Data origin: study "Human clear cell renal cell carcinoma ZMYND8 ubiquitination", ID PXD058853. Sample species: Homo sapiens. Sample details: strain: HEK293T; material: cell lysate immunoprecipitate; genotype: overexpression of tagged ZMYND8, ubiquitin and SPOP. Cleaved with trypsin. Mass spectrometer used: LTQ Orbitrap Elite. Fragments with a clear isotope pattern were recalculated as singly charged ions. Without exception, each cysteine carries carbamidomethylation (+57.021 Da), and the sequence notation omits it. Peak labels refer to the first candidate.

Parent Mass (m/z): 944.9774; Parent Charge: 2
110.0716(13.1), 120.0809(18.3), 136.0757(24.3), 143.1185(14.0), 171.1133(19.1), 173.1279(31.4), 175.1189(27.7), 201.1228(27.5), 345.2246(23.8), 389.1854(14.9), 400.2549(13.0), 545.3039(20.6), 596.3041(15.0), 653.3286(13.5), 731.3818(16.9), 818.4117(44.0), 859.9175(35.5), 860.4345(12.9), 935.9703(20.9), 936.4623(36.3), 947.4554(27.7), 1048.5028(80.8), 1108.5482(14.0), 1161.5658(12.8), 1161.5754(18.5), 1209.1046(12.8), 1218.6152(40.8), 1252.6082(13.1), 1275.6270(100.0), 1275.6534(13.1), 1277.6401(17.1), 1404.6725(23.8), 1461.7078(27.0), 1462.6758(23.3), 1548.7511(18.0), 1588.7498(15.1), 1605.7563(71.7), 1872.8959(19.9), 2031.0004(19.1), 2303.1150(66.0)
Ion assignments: y1+ at 175.1189, y3+ at 345.2246, y5+ at 545.3039, y6+ at 731.3818, y7+ at 818.4117, y8+ at 947.4554, y9+ at 1048.5028, y10+ at 1161.5754, y11+ at 1218.6152, y12+ at 1275.6270, y13+ at 1404.6725, y14+ at 1461.7078, y15+ at 1548.7511, y16+ at 1605.7563, y17++ at 859.9175, b2+ at 171.1133, y16-NH3+ at 1588.7498, b7-H2O+ at 596.3041, b8-H2O+ at 653.3286, a2+ at 143.1185, parent-H2O++ at 935.9703, parent-NH3++ at 936.4623
Peptide: GLLGSGEGGLTESWAEAVR
Conf.: almost certain, 99%
PTMs: none
Monoisotopic mass: 1887.9327 Da
Mass error: +4.0 ppm
Intensity explained: 66%
Bonds covered: 15 of 18
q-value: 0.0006
Protein match: Exosome complex component MTR3 (EXOSC6, Q5RKV6)
Protein positions: 224-242
Precursor neutral mass: 1887.940 Da
Cleavage: one end was not made by the enzyme